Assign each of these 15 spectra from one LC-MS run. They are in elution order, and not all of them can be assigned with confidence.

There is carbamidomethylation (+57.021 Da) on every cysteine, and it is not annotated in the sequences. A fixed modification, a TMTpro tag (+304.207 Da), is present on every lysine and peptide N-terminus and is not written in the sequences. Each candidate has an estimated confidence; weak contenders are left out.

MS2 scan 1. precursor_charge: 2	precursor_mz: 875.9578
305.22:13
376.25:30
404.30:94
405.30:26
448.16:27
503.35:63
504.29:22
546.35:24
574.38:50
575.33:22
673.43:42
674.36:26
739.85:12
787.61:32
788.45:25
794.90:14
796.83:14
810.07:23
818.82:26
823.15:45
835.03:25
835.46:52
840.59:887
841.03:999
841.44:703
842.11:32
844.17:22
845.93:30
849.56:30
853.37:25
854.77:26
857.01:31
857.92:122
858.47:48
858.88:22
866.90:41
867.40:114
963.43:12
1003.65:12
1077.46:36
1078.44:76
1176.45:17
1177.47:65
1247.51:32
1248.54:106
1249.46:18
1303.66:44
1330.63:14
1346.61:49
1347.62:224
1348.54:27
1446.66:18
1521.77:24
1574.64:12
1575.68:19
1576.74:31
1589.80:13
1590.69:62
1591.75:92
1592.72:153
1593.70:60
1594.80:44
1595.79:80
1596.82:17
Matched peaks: {"448.16": "y4+", "963.43": "y9+", "1077.46": "y10+ +N", "1247.51": "y12+ +AV", "1346.61": "y13+ +V", "404.30": "b1+ +V", "503.35": "b2+ +V", "574.38": "b3+ +A", "673.43": "b4+ +V", "787.61": "b5+ +N", "1446.66": "b12+", "376.25": "a1+", "546.35": "a3+", "867.40": "p-NH3++", "405.30": "b1+ iso1", "504.29": "b2+ iso1", "575.33": "b3+ iso1"}
ID: VVAVNNTGNESGER as its M+1 isotope (high, 85%)
Protein match: Serine protease (KY5_5120, A0A291QF06)
Position in protein: 214-227
Measured neutral mass: 1749.901 Da (M+1 peak)

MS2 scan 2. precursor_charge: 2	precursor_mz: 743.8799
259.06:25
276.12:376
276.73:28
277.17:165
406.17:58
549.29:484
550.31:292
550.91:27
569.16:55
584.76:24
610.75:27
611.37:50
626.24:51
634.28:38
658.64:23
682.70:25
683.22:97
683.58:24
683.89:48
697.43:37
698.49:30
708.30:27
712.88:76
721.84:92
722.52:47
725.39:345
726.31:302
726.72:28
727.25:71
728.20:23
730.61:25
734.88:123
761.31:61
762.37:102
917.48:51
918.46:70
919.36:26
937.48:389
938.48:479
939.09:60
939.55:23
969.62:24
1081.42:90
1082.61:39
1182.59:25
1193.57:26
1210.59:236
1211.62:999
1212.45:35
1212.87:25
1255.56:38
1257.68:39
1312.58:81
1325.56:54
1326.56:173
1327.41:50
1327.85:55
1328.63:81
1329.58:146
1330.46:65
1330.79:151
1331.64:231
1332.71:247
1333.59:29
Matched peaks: {"276.12": "y2+ +TR", "549.29": "y5+ +GTD", "761.31": "y7+ +PD", "917.48": "y9+ +GV", "406.17": "b1+ +T", "626.24": "b3+ +YG", "725.39": "b4+ +V", "937.48": "b6+ +PD", "1210.59": "b9+ +GTD", "259.06": "y2-NH3+", "697.43": "a4+", "1182.59": "a9+"}
ID: TYGVPDGTDTR as its M+1 isotope (very high, 99%)
Protein match: N-Acetyl-D-glucosamine ABC transport system, sugar-binding protein (KY5_5558c, A0A291QGC8)
Position in protein: 147-157
Measured neutral mass: 1485.745 Da (M+1 peak)

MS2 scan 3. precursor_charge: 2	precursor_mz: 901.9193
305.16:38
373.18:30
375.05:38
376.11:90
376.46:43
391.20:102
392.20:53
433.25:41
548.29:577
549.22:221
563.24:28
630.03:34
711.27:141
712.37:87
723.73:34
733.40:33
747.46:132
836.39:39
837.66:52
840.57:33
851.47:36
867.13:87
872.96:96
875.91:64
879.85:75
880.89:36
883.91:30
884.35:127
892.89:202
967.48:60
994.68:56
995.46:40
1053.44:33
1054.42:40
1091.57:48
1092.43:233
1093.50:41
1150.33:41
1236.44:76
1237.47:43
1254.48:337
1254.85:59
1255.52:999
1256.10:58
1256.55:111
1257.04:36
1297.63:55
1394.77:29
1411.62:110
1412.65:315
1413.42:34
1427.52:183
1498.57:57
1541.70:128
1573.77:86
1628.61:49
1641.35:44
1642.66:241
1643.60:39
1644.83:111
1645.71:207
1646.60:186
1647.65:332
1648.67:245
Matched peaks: {"391.20": "y3+ +ESR", "563.24": "y5+ +GD", "836.39": "y7+ +SW", "1091.57": "y10+ +PTG", "1254.48": "y11+ +Y", "376.11": "b1+ +A", "433.25": "b2+ +G", "548.29": "b3+ +D", "711.27": "b4+ +Y", "1053.44": "b8+", "1411.62": "b11+ +WGD", "373.18": "y3-H2O+", "1236.44": "y11-H2O+", "549.22": "b3+ iso1"}
ID: AGDYPTGSWGDESR as its M+1 isotope (very high, 99%)
Measured neutral mass: 1801.824 Da (M+1 peak)

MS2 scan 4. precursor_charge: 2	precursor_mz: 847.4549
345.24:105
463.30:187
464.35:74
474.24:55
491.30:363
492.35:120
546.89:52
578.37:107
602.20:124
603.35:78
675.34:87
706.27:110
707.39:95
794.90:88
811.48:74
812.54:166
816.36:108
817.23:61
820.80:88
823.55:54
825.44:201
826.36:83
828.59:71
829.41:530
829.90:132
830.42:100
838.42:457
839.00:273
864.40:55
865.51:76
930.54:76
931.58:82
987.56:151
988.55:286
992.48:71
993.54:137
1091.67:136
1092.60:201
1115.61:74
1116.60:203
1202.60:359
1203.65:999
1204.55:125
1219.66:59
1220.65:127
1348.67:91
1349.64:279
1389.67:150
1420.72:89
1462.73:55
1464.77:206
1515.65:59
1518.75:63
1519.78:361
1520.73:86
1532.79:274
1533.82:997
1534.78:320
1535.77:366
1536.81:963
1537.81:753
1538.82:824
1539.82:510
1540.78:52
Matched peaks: {"345.24": "y3+ +AVR", "474.24": "y4+ +E", "602.20": "y5+ +Q", "829.41": "y7+ +QV", "930.54": "y8+ +T", "987.56": "y9+ +G", "1115.61": "y10+ +Q", "1202.60": "y11+ +S", "491.30": "b1+ +W", "578.37": "b2+ +S", "706.27": "b3+ +Q", "864.40": "b5+ +GT", "992.48": "b6+ +Q", "1091.67": "b7+ +V", "1219.66": "b8+ +Q", "1348.67": "b9+ +E", "1518.75": "b11+ +AV", "811.48": "y7-H2O+", "463.30": "a1+", "838.42": "p-H2O++", "492.35": "b1+ iso1"}
ID: WSQGTQVQEAVR as its M+1 isotope (high, 95%)
Protein match: TraD/TraG TraM recognition site domain-containing protein (KY5_3841, A0A291QAX2)
Position in protein: 314-325
Measured neutral mass: 1692.895 Da (M+1 peak)

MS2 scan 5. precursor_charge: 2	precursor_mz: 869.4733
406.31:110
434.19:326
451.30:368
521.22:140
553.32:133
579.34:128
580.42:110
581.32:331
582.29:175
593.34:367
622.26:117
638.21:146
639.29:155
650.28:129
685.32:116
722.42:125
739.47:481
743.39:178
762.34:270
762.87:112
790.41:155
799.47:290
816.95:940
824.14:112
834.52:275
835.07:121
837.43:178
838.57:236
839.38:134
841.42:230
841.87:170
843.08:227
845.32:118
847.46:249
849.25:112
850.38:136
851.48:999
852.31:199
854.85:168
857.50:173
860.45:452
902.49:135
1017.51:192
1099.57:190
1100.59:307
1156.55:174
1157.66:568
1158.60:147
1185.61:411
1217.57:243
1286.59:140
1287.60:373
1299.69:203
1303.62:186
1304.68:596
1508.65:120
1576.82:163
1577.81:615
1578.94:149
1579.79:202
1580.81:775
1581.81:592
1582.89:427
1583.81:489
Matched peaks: {"451.30": "y1+ +K", "743.39": "y3+ +YE", "1099.57": "y7+", "1156.55": "y8+ +G", "1303.62": "y9+ +F", "434.19": "b1+ +E", "581.32": "b2+ +F", "638.21": "b3+ +G", "1157.66": "b8+", "1286.59": "b9+ +E", "406.31": "a1+", "553.32": "a2+", "1158.60": "b8+ iso1"}
ID: EFGPGTTYEK as its M+1 isotope (moderate, 75%)
Measured neutral mass: 1736.932 Da (M+1 peak)

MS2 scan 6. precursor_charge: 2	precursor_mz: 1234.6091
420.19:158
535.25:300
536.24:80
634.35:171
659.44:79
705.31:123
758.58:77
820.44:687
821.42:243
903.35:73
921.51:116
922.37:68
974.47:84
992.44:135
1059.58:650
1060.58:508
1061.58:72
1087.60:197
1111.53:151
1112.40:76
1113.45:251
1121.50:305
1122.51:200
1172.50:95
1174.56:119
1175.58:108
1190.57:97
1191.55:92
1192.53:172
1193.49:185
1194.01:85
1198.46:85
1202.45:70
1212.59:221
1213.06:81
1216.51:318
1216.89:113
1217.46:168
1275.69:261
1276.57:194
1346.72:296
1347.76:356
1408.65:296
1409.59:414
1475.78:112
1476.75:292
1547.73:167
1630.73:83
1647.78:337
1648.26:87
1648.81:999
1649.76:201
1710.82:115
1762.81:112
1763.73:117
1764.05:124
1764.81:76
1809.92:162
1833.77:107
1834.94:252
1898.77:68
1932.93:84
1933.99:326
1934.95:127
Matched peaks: {"659.44": "y7+", "758.58": "y8+ +V", "1059.58": "y11+ +ATE", "1275.69": "y13+ +TD", "1346.72": "y14+ +A", "1475.78": "y15+ +E", "1647.78": "y17+ +TA", "1762.81": "y18+ +D", "1833.77": "y19+ +A", "1932.93": "y20+ +V", "420.19": "b1+ +D", "535.25": "b2+ +D", "634.35": "b3+ +V", "705.31": "b4+ +A", "820.44": "b5+ +D", "921.51": "b6+ +T", "992.44": "b7+ +A", "1121.50": "b8+ +E", "1192.53": "b9+ +A", "1408.65": "b11+ +TD", "1630.73": "y17-NH3+", "903.35": "b6-H2O+", "974.47": "b7-H2O+", "1174.56": "y12+ or b9-H2O+", "536.24": "b2+ iso1", "821.42": "b5+ iso1", "922.37": "b6+ iso1", "1060.58": "y11+ iso1", "1122.51": "b8+ iso1", "1276.57": "y13+ iso1", "1763.73": "y18+ iso1"}
ID: DDVADTAEATDATEVTAAGIAR as its M+1 isotope (very high, 99%)
Protein match: Type I restriction-modification system, DNA-methyltransferase subunit M (KY5_3302c, A0A291Q946)
Position in protein: 5-26
Measured neutral mass: 2467.204 Da (M+1 peak)

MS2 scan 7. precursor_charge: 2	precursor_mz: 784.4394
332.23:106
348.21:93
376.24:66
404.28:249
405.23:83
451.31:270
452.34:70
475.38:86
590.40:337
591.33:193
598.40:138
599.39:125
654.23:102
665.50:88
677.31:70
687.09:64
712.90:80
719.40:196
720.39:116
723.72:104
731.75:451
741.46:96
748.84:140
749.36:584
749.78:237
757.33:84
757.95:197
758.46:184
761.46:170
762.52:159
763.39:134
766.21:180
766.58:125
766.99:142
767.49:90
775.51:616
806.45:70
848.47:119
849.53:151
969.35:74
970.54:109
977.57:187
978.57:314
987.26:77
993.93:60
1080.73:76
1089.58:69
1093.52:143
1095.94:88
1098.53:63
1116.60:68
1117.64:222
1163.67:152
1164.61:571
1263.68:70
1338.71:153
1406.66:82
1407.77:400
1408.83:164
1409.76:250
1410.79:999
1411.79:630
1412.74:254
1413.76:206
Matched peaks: {"451.31": "y1+ +K", "598.40": "y2+ +F", "761.46": "y3+ +Y", "848.47": "y4+ +S", "977.57": "y5+ +E", "1163.67": "y7+ +AD", "404.28": "b1+ +V", "475.38": "b2+ +A", "590.40": "b3+ +D", "719.40": "b4+ +E", "806.45": "b5+ +S", "969.35": "b6+ +Y", "1116.60": "b7+ +F", "1098.53": "b7-H2O+", "376.24": "a1+", "405.23": "b1+ iso1", "452.34": "y1+ iso1", "720.39": "b4+ iso1"}
ID: VADESYFK as its M+1 isotope (very high, 99%)
Protein match: Oligopeptide ABC transporter, periplasmic oligopeptide-binding protein OppA (KY5_5209, A0A291QFD3)
Position in protein: 646-653
Measured neutral mass: 1566.864 Da (M+1 peak)

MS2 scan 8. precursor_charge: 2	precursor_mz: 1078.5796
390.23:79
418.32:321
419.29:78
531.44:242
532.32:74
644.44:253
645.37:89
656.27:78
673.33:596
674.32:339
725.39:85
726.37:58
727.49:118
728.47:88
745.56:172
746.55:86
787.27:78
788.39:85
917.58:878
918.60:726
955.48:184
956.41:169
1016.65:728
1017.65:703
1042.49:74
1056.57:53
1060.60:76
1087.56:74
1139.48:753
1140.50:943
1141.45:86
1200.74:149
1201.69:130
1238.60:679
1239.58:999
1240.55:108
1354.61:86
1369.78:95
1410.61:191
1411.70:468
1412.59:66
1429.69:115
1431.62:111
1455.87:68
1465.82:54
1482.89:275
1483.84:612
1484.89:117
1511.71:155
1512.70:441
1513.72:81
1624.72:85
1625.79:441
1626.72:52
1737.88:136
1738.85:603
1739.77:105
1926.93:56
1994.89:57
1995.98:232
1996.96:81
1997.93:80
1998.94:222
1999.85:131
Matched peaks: {"673.33": "y6+", "787.27": "y7+ +N", "955.48": "y9+ +PA", "1042.49": "y10+ +S", "1139.48": "y11+ +P", "1238.60": "y12+ +V", "1410.61": "y14+ +GD", "1511.71": "y15+ +T", "1624.72": "y16+ +L", "1737.88": "y17+ +I", "418.32": "b1+ +I", "531.44": "b2+ +I", "644.44": "b3+ +L", "745.56": "b4+ +T", "917.58": "b6+ +GD", "1016.65": "b7+ +V", "1200.74": "b9+ +PS", "1482.89": "b12+ +PAN", "656.27": "y6-NH3+", "727.49": "b4-H2O+", "1465.82": "b12-NH3+", "390.23": "a1+", "419.29": "b1+ iso1", "532.32": "b2+ iso1", "645.37": "b3+ iso1", "674.32": "y6+ iso1", "746.55": "b4+ iso1", "1201.69": "b9+ iso1"}
ID: IILTGDVPSPANPPSGCR as its M+1 isotope (very high, 98%)
Measured neutral mass: 2155.145 Da (M+1 peak)

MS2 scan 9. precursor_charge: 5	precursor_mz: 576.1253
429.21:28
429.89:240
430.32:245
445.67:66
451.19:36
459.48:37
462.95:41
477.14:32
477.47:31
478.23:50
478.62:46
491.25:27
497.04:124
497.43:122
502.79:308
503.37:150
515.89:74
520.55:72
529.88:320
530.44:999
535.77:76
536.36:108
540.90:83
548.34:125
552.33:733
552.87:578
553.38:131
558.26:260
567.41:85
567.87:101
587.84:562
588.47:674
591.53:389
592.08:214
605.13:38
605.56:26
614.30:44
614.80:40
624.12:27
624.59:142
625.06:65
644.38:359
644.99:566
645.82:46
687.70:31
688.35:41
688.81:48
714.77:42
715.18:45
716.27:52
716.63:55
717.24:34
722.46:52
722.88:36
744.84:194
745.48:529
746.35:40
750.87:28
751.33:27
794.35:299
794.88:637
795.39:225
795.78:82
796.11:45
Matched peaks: {"430.32": "b5++", "744.84": "b12++", "794.88": "b13++ +V"}
ID: AHACDPLSAFGGVIAVNRPVSK as its M+2 isotope (very high, 99%)
Protein match: Bifunctional purine biosynthesis protein PurH (purH, A0A291QEP5)
Position in protein: 300-321
Measured neutral mass: 2875.590 Da (M+2 peak)

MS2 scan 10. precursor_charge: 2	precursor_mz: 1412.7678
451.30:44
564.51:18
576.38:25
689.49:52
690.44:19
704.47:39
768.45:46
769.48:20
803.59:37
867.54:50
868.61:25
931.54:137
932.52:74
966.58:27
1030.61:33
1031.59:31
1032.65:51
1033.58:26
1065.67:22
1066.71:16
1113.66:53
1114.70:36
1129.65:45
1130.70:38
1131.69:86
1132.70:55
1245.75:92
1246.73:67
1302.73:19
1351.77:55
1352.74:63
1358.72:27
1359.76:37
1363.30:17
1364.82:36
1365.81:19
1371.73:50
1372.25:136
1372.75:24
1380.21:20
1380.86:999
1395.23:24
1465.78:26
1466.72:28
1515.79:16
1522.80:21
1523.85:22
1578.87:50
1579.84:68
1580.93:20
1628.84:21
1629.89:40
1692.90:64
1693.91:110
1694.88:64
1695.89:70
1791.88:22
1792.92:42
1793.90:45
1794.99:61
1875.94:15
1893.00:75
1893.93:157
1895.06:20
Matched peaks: {"451.30": "y1+ +K", "564.51": "y2+ +I", "768.45": "y4+ +GM[Oxidation]", "1030.61": "y6+ +VY", "1129.65": "y7+ +V", "1358.72": "y10+ +GGD", "1578.87": "y12+ +YG", "1692.90": "y13+ +N", "1791.88": "y14+ +V", "576.38": "b3+ +VTA", "689.49": "b4+ +L", "803.59": "b5+ +N", "1032.65": "b7+ +QT", "1131.69": "b8+ +V", "1245.75": "b9+ +N", "1465.78": "b11+ +YG", "1522.80": "b12+ +G", "1579.84": "b13+ +G", "1694.88": "b14+ +D", "1113.66": "b8-H2O+", "1380.86": "a10+", "931.54": "y5+ or b6+", "690.44": "b4+ iso1", "769.48": "y4+ iso1", "1033.58": "b7+ iso1", "1130.70": "y7+ iso1", "1132.70": "b8+ iso1", "1246.73": "b9+ iso1", "1466.72": "b11+ iso1", "1523.85": "b12+ iso1", "1580.93": "b13+ iso1", "1695.89": "b14+ iso1"}
ID: VTALNQTVNYGGGDVVYGM[Oxidation]IK as its M+1 isotope (high, 95%)
Protein match: Serine protease (KY5_1625c, A0A291Q580)
Position in protein: 226-246
Measured neutral mass: 2823.521 Da (M+1 peak)

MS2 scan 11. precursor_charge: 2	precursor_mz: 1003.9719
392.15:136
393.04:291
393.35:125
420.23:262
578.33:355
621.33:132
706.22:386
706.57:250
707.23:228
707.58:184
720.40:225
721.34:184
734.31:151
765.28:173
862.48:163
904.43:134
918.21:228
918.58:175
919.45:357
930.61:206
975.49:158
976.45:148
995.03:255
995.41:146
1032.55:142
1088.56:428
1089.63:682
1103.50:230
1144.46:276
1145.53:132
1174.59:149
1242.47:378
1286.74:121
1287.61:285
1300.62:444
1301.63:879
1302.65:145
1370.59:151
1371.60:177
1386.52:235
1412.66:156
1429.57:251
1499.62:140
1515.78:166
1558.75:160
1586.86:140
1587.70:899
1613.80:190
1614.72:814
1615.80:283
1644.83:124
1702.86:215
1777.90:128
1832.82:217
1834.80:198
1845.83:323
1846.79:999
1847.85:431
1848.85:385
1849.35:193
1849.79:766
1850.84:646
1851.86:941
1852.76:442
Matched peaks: {"393.04": "y3+ +SMR", "621.33": "y5+ +LD", "734.31": "y6+ +L", "578.33": "y9++ +YEQ[Deamidated]", "1242.47": "y10+ +S", "1371.60": "y11+ +E", "1587.70": "y13+ +SE", "420.23": "b1+ +D", "765.28": "b4+ +SEE", "1144.46": "b7+ +SYE", "1386.52": "b9+ +Q[Deamidated]L", "1499.62": "b10+ +L", "1614.72": "b11+ +D", "1832.82": "b13+ +SM", "975.49": "y8-NH3+", "392.15": "a1+", "995.03": "p-H2O++", "1145.53": "b7+ iso1", "1615.80": "b11+ iso1"}
ID: DSEESYEQ[Deamidated]LLDSMR (moderate, 65%); DSEESYEQLLDSMR as its M+1 isotope (very low, 20%)
Protein match: Glutamate--tRNA ligase (gltX, A0A291QH24)
Position in protein: 53-66
Measured neutral mass: 2005.929 Da

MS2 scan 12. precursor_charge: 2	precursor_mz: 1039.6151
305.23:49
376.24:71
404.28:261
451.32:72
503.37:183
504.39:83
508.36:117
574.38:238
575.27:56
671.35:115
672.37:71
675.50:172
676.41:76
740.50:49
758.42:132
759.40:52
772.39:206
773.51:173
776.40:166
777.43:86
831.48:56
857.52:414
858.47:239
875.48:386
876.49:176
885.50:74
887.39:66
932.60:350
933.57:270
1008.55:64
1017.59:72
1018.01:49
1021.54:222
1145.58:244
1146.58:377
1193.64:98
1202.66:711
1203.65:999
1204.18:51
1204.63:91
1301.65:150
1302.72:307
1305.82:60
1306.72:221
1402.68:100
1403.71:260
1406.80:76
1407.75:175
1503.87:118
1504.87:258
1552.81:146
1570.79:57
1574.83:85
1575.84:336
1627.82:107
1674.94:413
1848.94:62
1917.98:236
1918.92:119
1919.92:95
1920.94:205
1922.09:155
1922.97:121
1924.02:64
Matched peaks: {"451.32": "y1+ +K", "508.36": "y2+ +G", "671.35": "y3+ +Y", "772.39": "y4+ +T", "885.50": "y5+ +L", "1145.58": "y7+ +PY", "1202.66": "y8+ +G", "1301.65": "y9+ +V", "1402.68": "y10+ +T", "1503.87": "y11+ +T", "1574.83": "y12+ +A", "404.28": "b1+ +V", "503.37": "b2+ +V", "574.38": "b3+ +A", "675.50": "b4+ +T", "776.40": "b5+ +T", "875.48": "b6+ +V", "932.60": "b7+ +G", "1305.82": "b10+ +PYL", "1406.80": "b11+ +T", "758.42": "b5-H2O+", "857.52": "b6-H2O+", "376.24": "a1+", "504.39": "b2+ iso1", "575.27": "b3+ iso1", "676.41": "b4+ iso1", "777.43": "b5+ iso1", "858.47": "b6-H2O+ iso1", "876.49": "b6+ iso1"}
ID: VVATTVGPYLTYGK as its M+1 isotope (very high, 99%)
Protein match: Putative membrane protein (KY5_7092c, A0A291QJW4)
Position in protein: 91-104
Measured neutral mass: 2077.216 Da (M+1 peak)

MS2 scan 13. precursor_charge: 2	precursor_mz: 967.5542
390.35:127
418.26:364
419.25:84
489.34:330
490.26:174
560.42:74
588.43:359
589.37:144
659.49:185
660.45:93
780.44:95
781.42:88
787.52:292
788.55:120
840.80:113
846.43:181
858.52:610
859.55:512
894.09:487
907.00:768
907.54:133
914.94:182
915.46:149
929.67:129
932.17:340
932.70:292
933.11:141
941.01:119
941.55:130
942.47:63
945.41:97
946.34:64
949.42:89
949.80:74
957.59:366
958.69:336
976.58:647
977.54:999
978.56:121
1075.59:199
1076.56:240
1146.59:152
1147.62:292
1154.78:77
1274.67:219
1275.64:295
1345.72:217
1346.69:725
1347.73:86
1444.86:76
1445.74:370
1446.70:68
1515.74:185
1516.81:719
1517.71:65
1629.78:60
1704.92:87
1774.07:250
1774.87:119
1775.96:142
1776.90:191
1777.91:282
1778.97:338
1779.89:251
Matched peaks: {"780.44": "y7+", "976.58": "y9+ +PV", "1075.59": "y10+ +V", "1146.59": "y11+ +A", "1274.67": "y12+ +Q", "1345.72": "y13+ +A", "1444.86": "y14+ +V", "1515.74": "y15+ +A", "489.34": "b2+ +LA", "588.43": "b3+ +V", "659.49": "b4+ +A", "787.52": "b5+ +Q", "858.52": "b6+ +A", "957.59": "b7+ +V", "390.35": "a1+", "560.42": "a3+", "929.67": "a7+", "418.26": "y3+ or b1+", "589.37": "b3+ iso1", "660.45": "b4+ iso1", "788.55": "b5+ iso1"}
ID: LAVAQAVPVGGFTGWR as its M+1 isotope (very high, 99%)
Protein match: Cobalt-precorrin-6y C5-methyltransferase (KY5_6088c, A0A291QHW5)
Position in protein: 385-400
Measured neutral mass: 1933.094 Da (M+1 peak)

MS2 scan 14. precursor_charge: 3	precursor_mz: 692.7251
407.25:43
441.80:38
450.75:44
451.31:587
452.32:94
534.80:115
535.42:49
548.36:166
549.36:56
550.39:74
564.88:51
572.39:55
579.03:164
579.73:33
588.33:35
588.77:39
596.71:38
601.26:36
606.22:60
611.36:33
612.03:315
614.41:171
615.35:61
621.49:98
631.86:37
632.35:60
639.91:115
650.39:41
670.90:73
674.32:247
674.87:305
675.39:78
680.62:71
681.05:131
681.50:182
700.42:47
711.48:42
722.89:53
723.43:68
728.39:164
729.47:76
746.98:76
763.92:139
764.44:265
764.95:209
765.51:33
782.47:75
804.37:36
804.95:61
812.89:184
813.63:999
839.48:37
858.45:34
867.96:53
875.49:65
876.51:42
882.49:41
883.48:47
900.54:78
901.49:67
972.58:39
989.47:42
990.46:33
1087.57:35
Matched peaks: {"451.31": "y1+ +K", "614.41": "y2+ +Y", "728.39": "y3+ +N", "875.49": "y4+ +F", "989.47": "y5+ +N", "588.33": "y6++ +W", "631.86": "y7++ +S", "572.39": "b3+ +GPI", "700.42": "b4+ +Q", "900.54": "b6+ +LS", "450.75": "b6++", "674.87": "b9++ +WNF", "812.89": "b11++ +NY", "858.45": "y4-NH3+", "882.49": "b6-H2O+", "534.80": "b7-H2O++", "452.32": "y1+ iso1", "615.35": "y2+ iso1", "729.47": "y3+ iso1", "876.51": "y4+ iso1", "990.46": "y5+ iso1"}
ID: GPIQLSWNFNYK as its M+1 isotope (very high, 99%)
Measured neutral mass: 2075.153 Da (M+1 peak)

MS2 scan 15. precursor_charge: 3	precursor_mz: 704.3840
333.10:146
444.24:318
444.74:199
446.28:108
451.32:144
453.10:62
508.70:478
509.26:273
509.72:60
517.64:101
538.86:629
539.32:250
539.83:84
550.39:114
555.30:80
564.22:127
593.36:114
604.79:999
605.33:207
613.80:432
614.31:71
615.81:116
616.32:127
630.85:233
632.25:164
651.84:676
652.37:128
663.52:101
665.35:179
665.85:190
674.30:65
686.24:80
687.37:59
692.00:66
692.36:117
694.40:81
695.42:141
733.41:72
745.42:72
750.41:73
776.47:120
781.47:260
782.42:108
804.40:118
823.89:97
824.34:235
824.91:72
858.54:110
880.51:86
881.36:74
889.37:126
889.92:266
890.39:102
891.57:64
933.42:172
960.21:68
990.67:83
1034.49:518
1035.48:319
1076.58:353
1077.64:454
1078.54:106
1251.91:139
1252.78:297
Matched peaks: {"333.10": "y3+ +SAR", "446.28": "y4+ +L", "593.36": "y5+ +F", "694.40": "y6+ +T", "781.47": "y7+ +S", "880.51": "y8+ +V", "1076.58": "y10+ +PV", "538.86": "y10++", "733.41": "b4+", "804.40": "b5+ +A", "1034.49": "b7+ +TE", "616.32": "b9++ +PV", "665.85": "b10++ +V", "889.92": "b14++", "933.42": "b15++ +S", "750.41": "b12-H2O++", "823.89": "b13-H2O++", "776.47": "a5+", "782.42": "y7+ iso1", "1035.48": "b7+ iso1"}
ID: ALDEATEPVVSTFLSAR as its M+1 isotope (very high, 99%)
Protein match: DNA double-strand break repair Rad50 ATPase (KY5_6483, A0A291QIF9)
Position in protein: 432-448
Measured neutral mass: 2110.130 Da (M+1 peak)

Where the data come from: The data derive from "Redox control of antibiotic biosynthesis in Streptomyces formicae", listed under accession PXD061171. The biological material was derived from Streptomyces formicae. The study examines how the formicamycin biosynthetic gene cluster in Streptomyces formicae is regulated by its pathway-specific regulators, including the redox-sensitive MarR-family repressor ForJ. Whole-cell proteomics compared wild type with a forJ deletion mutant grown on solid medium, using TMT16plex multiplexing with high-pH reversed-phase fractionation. Sample details: material: whole-cell biomass; medium: SFM agar; time: 5 days growth. Proteolysis: trypsin. Run on Orbitrap Eclipse, fragmented with CID. Fragments were measured at unit resolution, so match them within 0.5 m/z.